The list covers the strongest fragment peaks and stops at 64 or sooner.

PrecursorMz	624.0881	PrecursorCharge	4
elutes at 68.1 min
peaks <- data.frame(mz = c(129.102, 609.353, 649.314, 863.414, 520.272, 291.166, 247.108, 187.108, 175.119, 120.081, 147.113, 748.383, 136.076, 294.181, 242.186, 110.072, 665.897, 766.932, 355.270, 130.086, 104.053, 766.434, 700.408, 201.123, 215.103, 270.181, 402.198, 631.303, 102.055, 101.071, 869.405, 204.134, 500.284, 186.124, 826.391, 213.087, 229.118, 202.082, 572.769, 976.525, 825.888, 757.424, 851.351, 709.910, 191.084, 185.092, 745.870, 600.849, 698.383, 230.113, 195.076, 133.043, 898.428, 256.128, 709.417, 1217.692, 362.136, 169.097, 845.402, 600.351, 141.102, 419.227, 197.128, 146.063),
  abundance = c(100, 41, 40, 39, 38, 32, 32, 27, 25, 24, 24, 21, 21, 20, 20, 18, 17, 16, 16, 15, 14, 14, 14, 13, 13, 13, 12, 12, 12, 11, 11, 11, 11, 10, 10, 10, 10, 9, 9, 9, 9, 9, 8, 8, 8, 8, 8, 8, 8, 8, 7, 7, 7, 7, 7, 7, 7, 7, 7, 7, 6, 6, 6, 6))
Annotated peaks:
Imm-Q: 101.071
Imm-E: 102.055
Imm-H: 110.072
y1-H2O: 129.102
y1-NH3: 130.086
y1: 147.113
y2-H2O: 186.124
y2-NH3: 187.108
internal IS: 201.123
internal SN: 202.082
y2: 204.134
internal VD: 215.103
internal VE: 229.118
internal TQ: 230.113
b2: 242.186
y3: 291.166
b3: 355.270
y4-NH3: 402.198
y4: 419.227
y5: 520.272
b10-H2O(2+): 600.351
b10-H2O(2+)+i: 600.849
b10(2+): 609.353
y6-H2O: 631.303
y6: 649.314
b11(2+): 665.897
b12-H2O(2+): 700.408
b12(2+): 709.417
y7: 748.383
b13-H2O(2+): 757.424
b13(2+): 766.434
b13(2+)+i: 766.932
y8-H2O: 845.402
y8: 863.414
b10: 1217.692
What it could be: {"IKIPRHELTEISNVDVETQSGK": "99%"}
Modifications: none; Chemical formula: C107H181N31O37; Error: -0.1 ppm; From protein: Neuroblast differentiation-associated protein AHNAK (AHNAK, Q09666); Protein positions: 182-203; Taxon: Homo sapiens; Measured neutral mass: 2492.323 Da

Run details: Sample source (organism): Homo sapiens. Experimental condition: material: peripheral blood mononuclear cells; treatment: inflammatory stimulation; extract: nuclear proteins; method: Q Exactive LC-MS/MS. Enzymatic digestion was performed using trypsin. The fragmentation method was HCD.